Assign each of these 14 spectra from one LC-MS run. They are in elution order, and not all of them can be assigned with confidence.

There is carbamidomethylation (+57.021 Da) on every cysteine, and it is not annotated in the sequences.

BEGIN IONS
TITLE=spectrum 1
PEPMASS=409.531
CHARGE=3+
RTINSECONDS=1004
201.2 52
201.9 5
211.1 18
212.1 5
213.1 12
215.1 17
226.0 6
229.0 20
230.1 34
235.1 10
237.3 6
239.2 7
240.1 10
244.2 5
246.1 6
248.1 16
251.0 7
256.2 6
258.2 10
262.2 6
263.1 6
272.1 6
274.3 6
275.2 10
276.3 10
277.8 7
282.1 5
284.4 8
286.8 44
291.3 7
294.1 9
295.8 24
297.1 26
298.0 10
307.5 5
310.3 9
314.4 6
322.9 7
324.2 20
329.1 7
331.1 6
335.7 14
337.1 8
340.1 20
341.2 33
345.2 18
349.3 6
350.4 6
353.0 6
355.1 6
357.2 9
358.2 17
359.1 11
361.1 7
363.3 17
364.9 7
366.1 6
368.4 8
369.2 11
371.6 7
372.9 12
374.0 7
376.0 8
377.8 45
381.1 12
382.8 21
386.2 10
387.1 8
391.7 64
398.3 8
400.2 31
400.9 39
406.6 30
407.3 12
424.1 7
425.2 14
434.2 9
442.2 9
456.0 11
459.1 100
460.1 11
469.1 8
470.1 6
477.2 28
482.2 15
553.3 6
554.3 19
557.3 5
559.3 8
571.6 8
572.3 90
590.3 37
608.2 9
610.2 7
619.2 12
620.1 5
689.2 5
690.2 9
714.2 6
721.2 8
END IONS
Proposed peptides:
* EADVSDQHAVR (0.90)
Fragment matches:
ion	m/z
b2	201.2
y2	274.3
y3	345.2
y6(2+)	363.3
y7(2+)	406.6
b9(2+)	477.2
y4	482.2
y5	610.2

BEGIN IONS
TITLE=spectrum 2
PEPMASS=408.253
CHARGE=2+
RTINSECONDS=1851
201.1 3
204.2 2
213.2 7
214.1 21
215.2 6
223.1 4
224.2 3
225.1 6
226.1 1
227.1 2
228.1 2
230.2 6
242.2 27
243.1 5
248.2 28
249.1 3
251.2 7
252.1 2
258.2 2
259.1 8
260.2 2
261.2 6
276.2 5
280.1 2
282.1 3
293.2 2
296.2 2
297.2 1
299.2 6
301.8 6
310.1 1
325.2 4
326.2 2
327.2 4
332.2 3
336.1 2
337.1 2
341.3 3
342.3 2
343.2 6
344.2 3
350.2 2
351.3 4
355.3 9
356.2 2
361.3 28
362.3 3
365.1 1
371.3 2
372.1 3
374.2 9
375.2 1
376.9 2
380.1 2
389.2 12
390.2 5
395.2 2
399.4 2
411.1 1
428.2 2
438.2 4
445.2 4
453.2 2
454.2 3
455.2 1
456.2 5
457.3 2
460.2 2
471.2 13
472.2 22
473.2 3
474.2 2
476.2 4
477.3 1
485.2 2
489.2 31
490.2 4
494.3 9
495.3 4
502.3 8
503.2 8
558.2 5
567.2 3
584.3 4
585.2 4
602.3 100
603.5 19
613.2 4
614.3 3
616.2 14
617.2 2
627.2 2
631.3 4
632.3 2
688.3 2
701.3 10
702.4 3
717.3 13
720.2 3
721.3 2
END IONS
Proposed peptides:
* GGVLQLTK (0.99)
Fragment matches:
ion	m/z
b3	214.1
y2	248.2
b4	327.2
y3-H2O	343.2
y3	361.3
y3 iso1	362.3
b5-NH3	438.2
y4-H2O	471.2
y4-NH3	472.2
y4-NH3 iso1	473.2
y4	489.2
y4 iso1	490.2
y5	602.3
y5 iso1	603.5
y6	701.3
y6 iso1	702.4

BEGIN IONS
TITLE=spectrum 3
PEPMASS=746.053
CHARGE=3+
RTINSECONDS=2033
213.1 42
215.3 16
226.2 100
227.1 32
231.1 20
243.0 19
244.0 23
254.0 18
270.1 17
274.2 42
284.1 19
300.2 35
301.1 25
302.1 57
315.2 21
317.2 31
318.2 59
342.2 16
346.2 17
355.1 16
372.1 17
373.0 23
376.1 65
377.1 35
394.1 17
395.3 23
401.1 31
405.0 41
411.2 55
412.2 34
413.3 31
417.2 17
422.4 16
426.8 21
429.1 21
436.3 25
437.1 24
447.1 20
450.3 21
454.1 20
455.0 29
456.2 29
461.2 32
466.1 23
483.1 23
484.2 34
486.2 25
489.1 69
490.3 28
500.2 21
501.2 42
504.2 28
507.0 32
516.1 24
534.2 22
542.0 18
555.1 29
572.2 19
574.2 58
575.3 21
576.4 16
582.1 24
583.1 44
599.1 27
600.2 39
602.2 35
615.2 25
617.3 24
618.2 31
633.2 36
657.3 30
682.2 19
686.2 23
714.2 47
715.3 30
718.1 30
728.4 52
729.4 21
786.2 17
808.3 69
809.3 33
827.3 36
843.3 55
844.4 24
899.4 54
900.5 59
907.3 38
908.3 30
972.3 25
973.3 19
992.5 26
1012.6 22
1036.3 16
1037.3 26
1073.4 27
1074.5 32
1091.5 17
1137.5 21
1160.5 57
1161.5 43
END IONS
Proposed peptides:
* GKPKPDYLISTEVSM[Oxidation]YHVR (0.99)
Fragment matches:
ion	m/z
y2	274.2
b11(3+)	401.1
y3 or b4	411.2
b8(2+)	450.3
y7(2+)	454.1
b9(2+)	507.0
y4	574.2
y4 iso1	575.3
b7	786.2
y6	808.3
y6 iso1	809.3
b8	899.4
y7	907.3
b9	1012.6
y8	1036.3
y9	1137.5

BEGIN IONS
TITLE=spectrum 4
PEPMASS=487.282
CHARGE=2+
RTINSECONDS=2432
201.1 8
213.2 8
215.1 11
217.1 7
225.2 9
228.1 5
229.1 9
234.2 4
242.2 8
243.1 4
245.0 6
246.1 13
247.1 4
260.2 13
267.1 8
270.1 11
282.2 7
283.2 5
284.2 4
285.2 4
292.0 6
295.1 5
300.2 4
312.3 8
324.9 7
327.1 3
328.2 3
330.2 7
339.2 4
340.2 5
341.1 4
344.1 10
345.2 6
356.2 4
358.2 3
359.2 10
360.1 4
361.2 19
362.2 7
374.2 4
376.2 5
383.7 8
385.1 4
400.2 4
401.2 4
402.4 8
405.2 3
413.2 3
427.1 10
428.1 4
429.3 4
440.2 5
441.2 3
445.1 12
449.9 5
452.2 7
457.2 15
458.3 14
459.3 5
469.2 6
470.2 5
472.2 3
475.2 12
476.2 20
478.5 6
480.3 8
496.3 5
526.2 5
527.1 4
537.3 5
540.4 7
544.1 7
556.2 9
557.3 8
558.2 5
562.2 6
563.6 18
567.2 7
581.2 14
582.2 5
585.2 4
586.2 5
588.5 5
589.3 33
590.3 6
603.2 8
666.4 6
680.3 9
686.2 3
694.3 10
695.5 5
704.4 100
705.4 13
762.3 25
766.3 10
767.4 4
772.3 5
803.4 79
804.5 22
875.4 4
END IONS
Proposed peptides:
* GLVDIDTLK (0.99)
Fragment matches:
ion	m/z
a3 or y2-H2O	242.2
y2	260.2
b3	270.1
y3	361.2
b4	385.1
y4	476.2
b5-H2O	480.3
y5	589.3
y5 iso1	590.3
y6	704.4
y6 iso1	705.4
y7	803.4
y7 iso1	804.5

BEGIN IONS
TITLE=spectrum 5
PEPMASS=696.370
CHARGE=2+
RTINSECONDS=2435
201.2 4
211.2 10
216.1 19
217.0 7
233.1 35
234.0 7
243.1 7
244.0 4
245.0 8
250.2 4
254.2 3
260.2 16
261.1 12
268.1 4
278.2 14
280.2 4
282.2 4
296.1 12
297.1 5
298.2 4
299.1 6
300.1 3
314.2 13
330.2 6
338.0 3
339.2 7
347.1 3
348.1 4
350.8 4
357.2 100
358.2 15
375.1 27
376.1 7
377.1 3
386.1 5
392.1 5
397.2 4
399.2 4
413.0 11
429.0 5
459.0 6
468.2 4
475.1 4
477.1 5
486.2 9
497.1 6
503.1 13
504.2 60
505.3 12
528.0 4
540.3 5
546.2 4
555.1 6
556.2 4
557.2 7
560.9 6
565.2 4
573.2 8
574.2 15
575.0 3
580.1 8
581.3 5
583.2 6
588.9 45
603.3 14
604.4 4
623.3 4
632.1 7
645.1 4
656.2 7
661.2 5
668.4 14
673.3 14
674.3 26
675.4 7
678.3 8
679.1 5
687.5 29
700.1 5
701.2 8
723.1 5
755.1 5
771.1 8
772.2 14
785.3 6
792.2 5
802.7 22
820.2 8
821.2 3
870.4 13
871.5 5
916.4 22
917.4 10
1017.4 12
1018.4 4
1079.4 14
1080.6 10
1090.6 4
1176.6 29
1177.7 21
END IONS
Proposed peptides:
* QSPYNQAVFPLK (0.99)
Fragment matches:
ion	m/z
b2	216.1
y2-NH3	243.1
y2	260.2
b3-NH3	296.1
y3-H2O	339.2
y3	357.2
y3 iso1	358.2
y4-H2O	486.2
y4	504.2
y4 iso1	505.3
b5-NH3	573.2
y10(2+)	588.9
y5	603.3
y5 iso1	604.4
y6	674.3
y6 iso1	675.4
p-H2O(2+)	687.5
b6-NH3	701.2
b7-NH3	772.2
b8-H2O	870.4
b8-H2O iso1	871.5
y8	916.4
y8 iso1	917.4
b9-H2O	1017.4
y9	1079.4
y10	1176.6
y10 iso1	1177.7

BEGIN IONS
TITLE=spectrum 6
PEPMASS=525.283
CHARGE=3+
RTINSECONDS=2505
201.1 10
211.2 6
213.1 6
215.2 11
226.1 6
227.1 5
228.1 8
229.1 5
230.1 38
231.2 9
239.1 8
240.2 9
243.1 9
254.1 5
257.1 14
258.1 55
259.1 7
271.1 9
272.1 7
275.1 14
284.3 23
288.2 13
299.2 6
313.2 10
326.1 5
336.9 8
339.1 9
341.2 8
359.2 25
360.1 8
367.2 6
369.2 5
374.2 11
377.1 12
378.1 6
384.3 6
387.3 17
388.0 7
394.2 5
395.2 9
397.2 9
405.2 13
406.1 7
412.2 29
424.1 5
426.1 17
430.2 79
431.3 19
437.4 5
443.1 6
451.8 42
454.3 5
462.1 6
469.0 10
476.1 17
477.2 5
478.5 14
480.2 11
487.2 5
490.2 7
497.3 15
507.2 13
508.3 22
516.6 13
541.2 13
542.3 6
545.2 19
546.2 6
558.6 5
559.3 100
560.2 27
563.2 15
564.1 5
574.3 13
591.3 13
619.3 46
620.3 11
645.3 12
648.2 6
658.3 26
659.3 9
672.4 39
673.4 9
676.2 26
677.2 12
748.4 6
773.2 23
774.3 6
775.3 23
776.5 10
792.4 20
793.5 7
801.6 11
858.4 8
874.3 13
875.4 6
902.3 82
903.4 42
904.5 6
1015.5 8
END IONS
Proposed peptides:
* GYRIEPGEIEAALR (0.99)
Fragment matches:
ion	m/z
y2-NH3	271.1
y2	288.2
y6(2+)	336.9
y3-H2O	341.2
y3	359.2
b3	377.1
b7(2+)	387.3
y4-H2O	412.2
y4	430.2
y4 iso1	431.3
b8(2+)	451.8
y9(2+)	478.5
b4	490.2
b9(2+)	508.3
y5-H2O	541.2
y5	559.3
y5 iso1	560.2
b5	619.3
b5 iso1	620.3
y6	672.4
y6 iso1	673.4
b7	773.2
b7 iso1	774.3
y8	858.4
b8	902.3
b8 iso1	903.4
b9	1015.5

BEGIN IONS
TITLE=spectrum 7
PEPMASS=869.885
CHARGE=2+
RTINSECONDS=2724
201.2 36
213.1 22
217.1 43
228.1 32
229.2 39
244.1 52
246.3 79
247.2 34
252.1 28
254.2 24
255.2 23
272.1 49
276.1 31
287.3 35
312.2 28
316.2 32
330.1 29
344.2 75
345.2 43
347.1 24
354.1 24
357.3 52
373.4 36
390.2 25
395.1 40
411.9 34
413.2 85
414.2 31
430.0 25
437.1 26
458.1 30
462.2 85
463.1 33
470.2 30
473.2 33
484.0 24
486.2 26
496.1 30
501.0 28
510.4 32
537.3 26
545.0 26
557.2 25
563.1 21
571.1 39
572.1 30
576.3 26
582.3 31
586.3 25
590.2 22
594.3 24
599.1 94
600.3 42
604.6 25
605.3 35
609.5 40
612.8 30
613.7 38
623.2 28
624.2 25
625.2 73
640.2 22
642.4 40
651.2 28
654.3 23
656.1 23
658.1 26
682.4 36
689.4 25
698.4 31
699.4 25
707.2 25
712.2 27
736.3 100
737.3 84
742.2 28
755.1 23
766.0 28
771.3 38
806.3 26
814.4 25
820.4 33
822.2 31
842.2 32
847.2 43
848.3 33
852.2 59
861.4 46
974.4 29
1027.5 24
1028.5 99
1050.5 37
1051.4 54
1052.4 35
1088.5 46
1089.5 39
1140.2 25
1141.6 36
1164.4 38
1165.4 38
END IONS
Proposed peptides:
* [Gln->pyro-Glu]-QDGEWIYQPEYAEK (0.99)
Fragment matches:
ion	m/z
y2	276.1
y3-NH3	330.1
y3	347.1
b4-H2O	395.1
b4	413.2
b4 iso1	414.2
y4	510.4
b5	599.1
b5 iso1	600.3
b6	712.2
y6	736.3
y13(2+)	814.4
y8	1027.5

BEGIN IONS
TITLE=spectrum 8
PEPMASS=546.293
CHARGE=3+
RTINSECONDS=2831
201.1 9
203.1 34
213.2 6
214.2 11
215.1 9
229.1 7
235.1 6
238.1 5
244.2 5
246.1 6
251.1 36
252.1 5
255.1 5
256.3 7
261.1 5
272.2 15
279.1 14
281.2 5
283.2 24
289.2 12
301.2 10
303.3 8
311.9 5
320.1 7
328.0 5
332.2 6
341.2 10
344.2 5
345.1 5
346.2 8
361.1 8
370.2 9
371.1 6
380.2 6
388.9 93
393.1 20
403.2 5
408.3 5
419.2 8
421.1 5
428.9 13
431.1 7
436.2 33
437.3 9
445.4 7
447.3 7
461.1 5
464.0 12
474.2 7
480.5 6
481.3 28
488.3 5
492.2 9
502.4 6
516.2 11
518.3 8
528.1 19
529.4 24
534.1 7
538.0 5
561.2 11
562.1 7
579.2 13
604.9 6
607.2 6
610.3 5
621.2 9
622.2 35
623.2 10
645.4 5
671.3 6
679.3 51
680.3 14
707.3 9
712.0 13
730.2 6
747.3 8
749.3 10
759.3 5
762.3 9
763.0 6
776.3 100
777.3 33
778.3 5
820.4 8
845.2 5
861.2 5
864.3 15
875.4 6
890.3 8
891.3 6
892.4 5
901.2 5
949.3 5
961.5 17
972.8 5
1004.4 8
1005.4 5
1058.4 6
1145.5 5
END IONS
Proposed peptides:
* LTGFDVEVMEAVAKK (0.99)
Fragment matches:
ion	m/z
a3	244.2
b3	272.2
y3	346.2
y7(2+)	388.9
b4	419.2
y5	516.2
b5	534.1
b10(2+)	561.2
y6	645.4
y13(2+)	712.0
b7 or y14(2+)	762.3
y7	776.3
y7 iso1	777.3
y8	875.4
y9	1004.4
y9 iso1	1005.4

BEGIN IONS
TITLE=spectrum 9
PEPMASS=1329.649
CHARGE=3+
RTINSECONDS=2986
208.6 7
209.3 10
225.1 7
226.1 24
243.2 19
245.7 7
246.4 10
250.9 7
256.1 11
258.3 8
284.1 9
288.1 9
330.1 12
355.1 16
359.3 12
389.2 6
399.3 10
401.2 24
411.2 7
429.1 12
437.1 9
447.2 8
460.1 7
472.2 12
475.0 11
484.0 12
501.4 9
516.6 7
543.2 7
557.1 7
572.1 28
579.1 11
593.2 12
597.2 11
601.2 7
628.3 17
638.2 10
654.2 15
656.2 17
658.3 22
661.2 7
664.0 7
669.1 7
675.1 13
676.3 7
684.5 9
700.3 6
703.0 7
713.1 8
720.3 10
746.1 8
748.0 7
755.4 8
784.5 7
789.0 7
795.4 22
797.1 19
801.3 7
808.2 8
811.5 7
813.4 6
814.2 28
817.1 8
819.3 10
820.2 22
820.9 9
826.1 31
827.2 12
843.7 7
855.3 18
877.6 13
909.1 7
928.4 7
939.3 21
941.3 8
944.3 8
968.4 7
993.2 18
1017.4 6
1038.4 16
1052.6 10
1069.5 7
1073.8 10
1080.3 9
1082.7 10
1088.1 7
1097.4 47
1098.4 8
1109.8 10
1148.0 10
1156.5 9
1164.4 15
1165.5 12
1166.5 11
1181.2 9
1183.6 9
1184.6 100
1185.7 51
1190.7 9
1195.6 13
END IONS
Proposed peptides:
* NKPGSIGCPWPSTDAAIYSEETGELAAPYEHGEIIVK (0.99)
Fragment matches:
ion	m/z
b2	243.2
y3	359.3
y4	472.2
b5	484.0
b6-H2O	579.1
b6	597.2
y5	601.2
y11(2+)	628.3
b7	654.2
y6	658.3
y13(2+)	720.3
y7	795.4
y15(2+)	813.4
b8	814.2
b16(2+)	820.2
y17(2+)	928.4
b10	1097.4
b10 iso1	1098.4
y10	1184.6
y10 iso1	1185.7

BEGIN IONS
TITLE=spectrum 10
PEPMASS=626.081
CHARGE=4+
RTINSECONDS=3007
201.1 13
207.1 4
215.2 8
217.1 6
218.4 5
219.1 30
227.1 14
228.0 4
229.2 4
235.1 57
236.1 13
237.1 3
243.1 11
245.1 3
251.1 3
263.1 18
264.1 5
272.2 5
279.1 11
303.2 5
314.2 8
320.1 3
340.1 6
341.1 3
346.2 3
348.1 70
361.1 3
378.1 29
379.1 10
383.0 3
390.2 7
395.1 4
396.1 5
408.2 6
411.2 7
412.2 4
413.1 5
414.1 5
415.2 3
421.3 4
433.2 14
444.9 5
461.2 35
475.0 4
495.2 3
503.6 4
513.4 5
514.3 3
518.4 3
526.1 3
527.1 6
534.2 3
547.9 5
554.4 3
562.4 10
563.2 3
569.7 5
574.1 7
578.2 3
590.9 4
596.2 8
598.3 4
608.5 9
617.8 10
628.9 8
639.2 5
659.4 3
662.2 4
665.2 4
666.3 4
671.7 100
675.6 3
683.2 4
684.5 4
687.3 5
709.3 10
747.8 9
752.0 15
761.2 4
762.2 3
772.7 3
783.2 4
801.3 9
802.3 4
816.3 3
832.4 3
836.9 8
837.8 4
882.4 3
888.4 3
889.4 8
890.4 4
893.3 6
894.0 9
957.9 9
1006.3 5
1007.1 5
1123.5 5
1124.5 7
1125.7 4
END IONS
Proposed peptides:
* DFDLPELAVHLQPHGAVMIDRK (0.99)
Fragment matches:
ion	m/z
a2	235.1
b2	263.1
y2	303.2
b3	378.1
b3 iso1	379.1
y10(2+)	562.4
y14(2+)	801.3
y7	832.4
y15(2+)	836.9
y17(2+)	957.9
y10	1123.5

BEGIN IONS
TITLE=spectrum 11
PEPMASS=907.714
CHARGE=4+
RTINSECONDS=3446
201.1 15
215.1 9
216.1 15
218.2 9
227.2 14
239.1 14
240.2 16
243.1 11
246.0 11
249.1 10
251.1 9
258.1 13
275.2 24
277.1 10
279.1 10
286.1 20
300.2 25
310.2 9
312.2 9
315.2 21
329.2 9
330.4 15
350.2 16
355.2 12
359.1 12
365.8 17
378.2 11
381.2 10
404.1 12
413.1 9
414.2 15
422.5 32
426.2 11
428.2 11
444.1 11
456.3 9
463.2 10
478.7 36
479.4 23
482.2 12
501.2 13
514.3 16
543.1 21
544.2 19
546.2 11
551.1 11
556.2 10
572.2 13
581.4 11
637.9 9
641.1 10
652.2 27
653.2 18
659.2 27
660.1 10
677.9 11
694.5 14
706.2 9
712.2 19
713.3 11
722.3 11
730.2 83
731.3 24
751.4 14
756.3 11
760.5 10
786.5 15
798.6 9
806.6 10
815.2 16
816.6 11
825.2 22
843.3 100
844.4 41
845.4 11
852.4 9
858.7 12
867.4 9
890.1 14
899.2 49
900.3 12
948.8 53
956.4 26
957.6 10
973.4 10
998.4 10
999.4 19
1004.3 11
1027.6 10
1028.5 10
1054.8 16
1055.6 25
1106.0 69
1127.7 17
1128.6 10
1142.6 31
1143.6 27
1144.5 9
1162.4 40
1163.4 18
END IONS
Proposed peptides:
* HTAAYDALIADYLTNVVGEKEPEQFTVTFEKK (0.99)
Fragment matches:
ion	m/z
b2	239.1
y2	275.2
b7(2+)	365.8
y3	404.1
b8(2+)	422.5
b9(2+)	478.7
b10(2+)	514.3
y4	551.1
y5	652.2
b6	659.2
b6 iso1	660.1
b7-H2O	712.2
b7-H2O iso1	713.3
b7	730.2
b7 iso1	731.3
y6	751.4
b14(2+)	760.5
b8	843.3
b8 iso1	844.4
y7	852.4
y16(2+)	948.8
b9	956.4
y8	999.4
y18(2+)	1054.8
y19(2+)	1106.0
b11	1142.6
b11 iso1	1143.6
y20(2+)	1162.4

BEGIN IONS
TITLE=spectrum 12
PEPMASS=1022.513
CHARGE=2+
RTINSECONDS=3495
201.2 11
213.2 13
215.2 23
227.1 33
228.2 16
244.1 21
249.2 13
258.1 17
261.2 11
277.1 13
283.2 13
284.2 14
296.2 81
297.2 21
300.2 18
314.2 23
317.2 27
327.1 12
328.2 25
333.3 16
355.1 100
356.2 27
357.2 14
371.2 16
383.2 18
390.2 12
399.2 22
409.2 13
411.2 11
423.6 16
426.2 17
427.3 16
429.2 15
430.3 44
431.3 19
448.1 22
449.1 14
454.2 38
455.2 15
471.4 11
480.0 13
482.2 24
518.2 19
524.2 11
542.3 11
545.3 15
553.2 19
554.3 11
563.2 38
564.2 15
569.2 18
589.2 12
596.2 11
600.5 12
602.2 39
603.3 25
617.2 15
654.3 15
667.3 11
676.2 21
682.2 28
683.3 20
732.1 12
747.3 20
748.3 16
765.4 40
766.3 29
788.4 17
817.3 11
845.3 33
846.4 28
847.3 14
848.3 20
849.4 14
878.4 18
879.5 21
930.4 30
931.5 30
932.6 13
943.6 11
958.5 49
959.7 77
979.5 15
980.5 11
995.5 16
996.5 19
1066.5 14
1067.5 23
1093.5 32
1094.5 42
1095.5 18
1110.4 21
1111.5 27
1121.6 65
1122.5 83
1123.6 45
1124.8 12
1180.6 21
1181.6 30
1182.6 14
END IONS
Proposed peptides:
* LTVLDAASYDFTAIDDSVK (0.99)
Fragment matches:
ion	m/z
b2	215.2
b3-H2O	296.2
b3	314.2
y3	333.3
a4	399.2
b4-H2O	409.2
y4	448.1
b5-H2O	524.2
b5	542.3
y5	563.2
y5 iso1	564.2
y6	676.2
y7	747.3
y8	848.3
y9	995.5
y10	1110.4

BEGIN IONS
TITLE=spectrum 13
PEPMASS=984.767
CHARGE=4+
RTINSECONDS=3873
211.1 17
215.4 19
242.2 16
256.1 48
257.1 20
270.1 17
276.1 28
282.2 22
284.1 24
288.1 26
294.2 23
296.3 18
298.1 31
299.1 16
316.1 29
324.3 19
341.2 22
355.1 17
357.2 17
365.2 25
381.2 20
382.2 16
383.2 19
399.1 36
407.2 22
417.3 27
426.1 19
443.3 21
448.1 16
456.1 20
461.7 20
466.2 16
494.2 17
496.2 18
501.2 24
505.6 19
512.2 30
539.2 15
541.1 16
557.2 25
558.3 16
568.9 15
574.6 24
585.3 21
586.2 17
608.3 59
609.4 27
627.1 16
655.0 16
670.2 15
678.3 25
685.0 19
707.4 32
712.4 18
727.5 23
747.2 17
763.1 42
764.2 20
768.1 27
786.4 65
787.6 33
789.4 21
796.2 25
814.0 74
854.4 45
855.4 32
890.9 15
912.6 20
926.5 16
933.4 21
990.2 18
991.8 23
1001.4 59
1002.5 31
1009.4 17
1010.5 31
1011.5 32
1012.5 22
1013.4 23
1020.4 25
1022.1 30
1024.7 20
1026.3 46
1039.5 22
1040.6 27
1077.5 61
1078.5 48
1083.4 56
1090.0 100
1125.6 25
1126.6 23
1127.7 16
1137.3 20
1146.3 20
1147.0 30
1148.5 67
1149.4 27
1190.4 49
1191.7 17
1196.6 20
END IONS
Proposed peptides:
* KDGKLPVVNFAAGGVATPADAALMM[Oxidation]QLGADGVFVGSGIFK (0.55)
* KDGKLPVVNFAAGGVATPADAALM[Oxidation]MQLGADGVFVGSGIFK (0.35)
The fragments leave the site open.
Fragment matches, taking the likeliest candidate:
ion	m/z
b4(2+)	215.4
b3-NH3	284.1
y2	294.2
y3	407.2
y6	608.3
y6 iso1	609.4
y7	707.4
b15(2+)	727.5
b16(2+)	763.1
y8	854.4
y10	1010.5
b22(2+)	1026.3
b33(3+)	1077.5
y11	1125.6
b24(2+)	1148.5
y12	1196.6

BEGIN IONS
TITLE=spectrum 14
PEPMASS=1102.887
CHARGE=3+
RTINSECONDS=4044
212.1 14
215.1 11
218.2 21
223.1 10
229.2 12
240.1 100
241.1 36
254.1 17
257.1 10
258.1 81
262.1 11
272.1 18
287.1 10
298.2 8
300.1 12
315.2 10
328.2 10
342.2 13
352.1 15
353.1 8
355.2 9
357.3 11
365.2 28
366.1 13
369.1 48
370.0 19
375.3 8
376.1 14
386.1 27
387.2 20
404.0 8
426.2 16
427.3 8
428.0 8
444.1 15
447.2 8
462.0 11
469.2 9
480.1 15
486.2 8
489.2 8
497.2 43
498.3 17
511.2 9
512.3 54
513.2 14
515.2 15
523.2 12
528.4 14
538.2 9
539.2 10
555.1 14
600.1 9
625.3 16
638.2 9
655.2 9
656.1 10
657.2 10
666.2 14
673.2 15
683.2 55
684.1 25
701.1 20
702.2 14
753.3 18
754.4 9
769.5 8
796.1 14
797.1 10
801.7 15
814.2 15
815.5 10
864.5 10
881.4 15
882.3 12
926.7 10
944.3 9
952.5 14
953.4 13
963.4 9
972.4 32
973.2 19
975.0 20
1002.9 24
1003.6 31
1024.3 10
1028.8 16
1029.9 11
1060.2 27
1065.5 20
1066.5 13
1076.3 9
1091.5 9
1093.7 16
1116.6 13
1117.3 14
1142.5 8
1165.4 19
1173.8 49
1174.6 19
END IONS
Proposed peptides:
* EQEQWLFNNLGSSTAHWNVLAQQIFFAK (0.99)
Fragment matches:
ion	m/z
y2	218.2
b2-H2O	240.1
b2	258.1
y3	365.2
b3-H2O	369.1
b4-H2O	497.2
b4-H2O iso1	498.3
y4	512.3
y4 iso1	513.2
b4	515.2
y5	625.3
b5-H2O	683.2
b5-H2O iso1	684.1
y6	753.3
y6 iso1	754.4
b6	814.2
y7	881.4
y8	952.5
y18(2+)	1002.9
y9	1065.5
y9 iso1	1066.5
y20(2+)	1116.6
y21(2+)	1173.8

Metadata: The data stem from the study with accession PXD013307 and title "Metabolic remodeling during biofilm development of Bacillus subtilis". Sampled organism(s): Bacillus subtilis subsp. subtilis NCIB 3610 = ATCC 6051 = DSM 10. Experimental condition: strain: NCIB 3610; material: pellicle biofilm cells; time: 28 h. The enzyme used for digestion was trypsin. The fragmentation method was HCD. Fragment m/z values are accurate only to about 0.5.